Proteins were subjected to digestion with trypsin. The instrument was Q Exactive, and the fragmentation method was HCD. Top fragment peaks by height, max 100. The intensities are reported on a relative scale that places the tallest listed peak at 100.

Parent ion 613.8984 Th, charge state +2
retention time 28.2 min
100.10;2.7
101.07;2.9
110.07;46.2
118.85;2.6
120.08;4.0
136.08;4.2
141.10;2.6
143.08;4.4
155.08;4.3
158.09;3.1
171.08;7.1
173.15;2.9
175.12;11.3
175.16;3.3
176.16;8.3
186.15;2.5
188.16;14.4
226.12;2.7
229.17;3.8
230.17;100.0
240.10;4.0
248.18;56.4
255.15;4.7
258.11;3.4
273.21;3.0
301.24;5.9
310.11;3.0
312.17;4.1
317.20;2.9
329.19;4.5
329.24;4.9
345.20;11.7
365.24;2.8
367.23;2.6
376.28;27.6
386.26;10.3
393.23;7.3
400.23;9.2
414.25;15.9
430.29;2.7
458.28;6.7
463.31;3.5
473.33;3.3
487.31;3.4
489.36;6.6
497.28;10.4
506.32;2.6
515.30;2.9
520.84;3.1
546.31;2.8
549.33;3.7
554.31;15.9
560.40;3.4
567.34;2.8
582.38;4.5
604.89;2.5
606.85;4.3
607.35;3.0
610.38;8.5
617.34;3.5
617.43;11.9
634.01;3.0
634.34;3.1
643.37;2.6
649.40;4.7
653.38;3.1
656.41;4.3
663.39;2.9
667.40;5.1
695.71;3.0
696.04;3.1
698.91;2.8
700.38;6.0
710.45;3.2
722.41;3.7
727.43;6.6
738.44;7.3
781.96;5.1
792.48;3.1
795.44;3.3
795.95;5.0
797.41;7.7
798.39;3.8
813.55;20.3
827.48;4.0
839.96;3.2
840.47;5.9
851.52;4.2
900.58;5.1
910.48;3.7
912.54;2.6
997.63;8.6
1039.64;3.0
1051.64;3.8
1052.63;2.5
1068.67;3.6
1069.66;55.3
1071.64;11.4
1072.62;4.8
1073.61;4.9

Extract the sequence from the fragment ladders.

Precursor m/z = 613.8984, charge = 2+, neutral mass = 1225.782 Da.

Starting from water plus a proton (19.018), the y series reads from the C-terminus:
y1 376.28: +357.26 = K(+229.16)
y2 489.36: +113.08 = L/I
y3 560.40: +71.04 = A
y4 617.43: +57.03 = G
y6 813.55: +196.12 = possibly P + V
y7 900.58: +87.03 = S
The whole peptide (MH+) lies 326.21 above the last y ion, matching P with the terminal +229.16

The b-ion series, read from the N-terminus, with a start of 1.007 (one proton):
b2 414.25: +413.24 = possibly P + S, after taking off the terminal +229.16
b4 610.38: +196.13 = possibly P + V
b5 667.40: +57.02 = G
b6 738.44: +71.04 = A
b7 851.52: +113.08 = L/I
Spacing between the final b ion and MH+ minus water: 357.26 = K(+229.16)

So far the sequence reads (tmt)-PS{196.13}GALK(tmt), with masses in place of the unread parts. Mass does not tell L from I, so L stands for either.

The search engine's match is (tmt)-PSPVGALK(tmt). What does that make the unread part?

Gap 196.13 -> PV (196.121)
Whole peptide: calculated 1225.780 Da, measured 1225.782.

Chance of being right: 98%
Ions assigned: 376.28 y1, 489.36 y2, 560.40 y3, 617.43 y4, 813.55 y6, 900.58 y7, 414.25 b2, 610.38 b4, 667.40 b5, 738.44 b6, 851.52 b7, 386.26 a2, 582.38 a4, 604.89 parent-H2O(2+), 230.17 intact tag